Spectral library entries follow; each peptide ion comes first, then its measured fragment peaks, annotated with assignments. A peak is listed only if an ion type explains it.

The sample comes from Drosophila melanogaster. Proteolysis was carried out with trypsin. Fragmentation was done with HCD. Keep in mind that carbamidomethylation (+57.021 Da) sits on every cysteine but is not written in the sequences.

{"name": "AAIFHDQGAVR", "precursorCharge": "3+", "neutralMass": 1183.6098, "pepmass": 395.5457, "peak_list": [[110.072,60,"H immonium"],[115.087,68,"a2"],[120.082,28,"F immonium"],[143.082,28,"b2"],[157.134,24,"int(AI-CO)"],[158.093,6,"y1-NH3"],[175.120,27,"y1"],[185.129,8,"int(AI)"],[253.094,16,"int(HD)"],[257.141,12,"y5-NH3^2"],[274.188,7,"y2"],[285.136,35,"int(FH)"],[391.700,87,"y7^2"],[398.220,9,"int(IFH)"],[400.163,10,"int(FHD)"],[402.248,20,"y4"],[465.235,43,"y8^2"],[513.281,10,"y5-NH3"],[521.778,9,"y9^2"],[530.307,54,"y5"],[557.296,10,"y10^2"],[628.309,7,"y6-NH3"],[645.334,100,"y6"],[782.394,46,"y7"],[929.464,18,"y8"]]}
Certainty: 99%

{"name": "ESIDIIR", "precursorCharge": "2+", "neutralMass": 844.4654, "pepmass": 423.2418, "peak_list": [[102.056,5,"a1"],[158.093,2,"y1-NH3"],[173.129,9,"int(SI-CO)"],[175.120,24,"y1"],[183.114,2,"int(SI-H2O)"],[189.088,7,"a2"],[199.072,11,"b2-H2O"],[201.124,7,"int(SI)"],[217.083,5,"b2"],[229.119,10,"int(ID)"],[271.178,7,"y2-NH3"],[288.204,34,"y2"],[312.156,6,"b3-H2O"],[342.203,2,"int(IDI)"],[401.289,40,"y3"],[427.184,10,"b4-H2O"],[498.305,4,"y4-H2O"],[499.288,2,"y4-NH3"],[516.316,100,"y4"],[629.401,23,"y5"],[716.435,9,"y6"]]}
Certainty: 99%

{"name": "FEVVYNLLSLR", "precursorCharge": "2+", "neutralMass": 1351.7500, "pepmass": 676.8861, "peak_list": [[102.056,6,"E immonium"],[120.082,52,"F immonium"],[136.076,7,"Y immonium"],[175.120,9,"y1"],[183.114,8,"int(LS-H2O)"],[201.124,15,"int(LS)"],[229.120,6,"int(EV)"],[249.125,52,"a2"],[277.120,100,"b2"],[288.204,4,"y2"],[375.237,14,"y3"],[376.188,31,"b3"],[391.199,4,"int(YNL)"],[488.322,15,"y4"],[601.407,10,"y5"],[715.450,27,"y6"],[878.513,81,"y7"],[977.583,57,"y8"],[1076.651,44,"y9"],[1205.695,5,"y10"]]}
Certainty: 99%

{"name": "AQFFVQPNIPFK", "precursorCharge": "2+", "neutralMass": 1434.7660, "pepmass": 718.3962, "peak_list": [[101.072,6,"Q immonium"],[120.082,32,"F immonium"],[129.103,10,"y1-H2O"],[147.113,12,"y1"],[183.077,37,"b2-NH3"],[200.104,100,"b2"],[200.140,7,"int(VQ-CO)"],[212.104,17,"int(PN)"],[217.135,11,"int(PF-CO)"],[219.150,10,"int(FV-CO)"],[228.135,9,"int(VQ)"],[245.130,10,"int(PF)"],[247.145,11,"int(FV)"],[267.150,22,"int(FF-CO)"],[294.183,9,"y2"],[295.146,28,"int(FF)"],[325.188,20,"int(VQP)"],[347.173,34,"b3"],[391.236,81,"y3"],[394.214,9,"int(FFV)"],[466.248,7,"a4"],[494.242,6,"b4"],[504.320,8,"y4"],[715.417,71,"y6"],[826.451,31,"y7-NH3"],[843.479,8,"y7"],[942.547,23,"y8"],[1089.614,20,"y9"],[1236.683,19,"y10"]]}
Certainty: 99%

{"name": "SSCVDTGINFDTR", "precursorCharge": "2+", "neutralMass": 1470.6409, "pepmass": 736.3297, "peak_list": [[133.044,63,"C(cam) immonium"],[175.072,9,"b2"],[175.120,19,"y1"],[232.113,25,"int(CV-CO)"],[248.071,7,"int(SC)"],[260.107,8,"int(CV)"],[276.168,56,"y2"],[317.093,34,"b3-H2O"],[335.103,20,"b3"],[375.135,14,"int(CVD)"],[391.195,7,"y3"],[538.264,8,"y4"],[652.307,30,"y5"],[765.392,12,"y6"],[822.415,49,"y7"],[923.462,52,"y8"],[1020.478,11,"y9-H2O"],[1021.466,9,"y9-NH3"],[1038.490,100,"y9"],[1137.558,33,"y10"]]}
Certainty: 99%